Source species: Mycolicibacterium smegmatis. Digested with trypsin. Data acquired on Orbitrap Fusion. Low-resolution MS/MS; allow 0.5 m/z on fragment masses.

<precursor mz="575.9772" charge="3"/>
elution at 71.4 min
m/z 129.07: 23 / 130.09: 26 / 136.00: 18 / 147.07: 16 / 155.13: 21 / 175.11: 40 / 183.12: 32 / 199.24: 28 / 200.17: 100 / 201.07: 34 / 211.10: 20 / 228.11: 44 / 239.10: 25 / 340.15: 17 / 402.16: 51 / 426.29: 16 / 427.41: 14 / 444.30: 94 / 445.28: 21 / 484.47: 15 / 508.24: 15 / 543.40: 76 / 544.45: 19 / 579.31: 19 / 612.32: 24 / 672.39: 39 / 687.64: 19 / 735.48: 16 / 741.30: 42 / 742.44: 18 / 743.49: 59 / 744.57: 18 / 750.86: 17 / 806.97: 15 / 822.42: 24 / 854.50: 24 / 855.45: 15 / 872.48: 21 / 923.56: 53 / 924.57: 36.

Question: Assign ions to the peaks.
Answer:
175.11 y1 +R
444.30 y4 +GVI
543.40 y5 +V
672.39 y6 +E
743.49 y7 +A
872.48 y8 +E
239.10 b2 +TH
402.16 b3 +Y
612.32 b5 +PL
741.30 b6 +E
426.29 y4-H2O
484.47 y9-H2O^2+
735.48 y13-H2O^2+
211.10 a2
854.50 b7 or y8-H2O
136.00 immonium Y
445.28 y4 isotope
544.45 y5 isotope
742.44 b6 isotope

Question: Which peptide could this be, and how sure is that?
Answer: THYPLELEAEVGVIR, almost certain, 99%

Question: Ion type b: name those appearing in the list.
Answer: b2, b3, b5 and b6.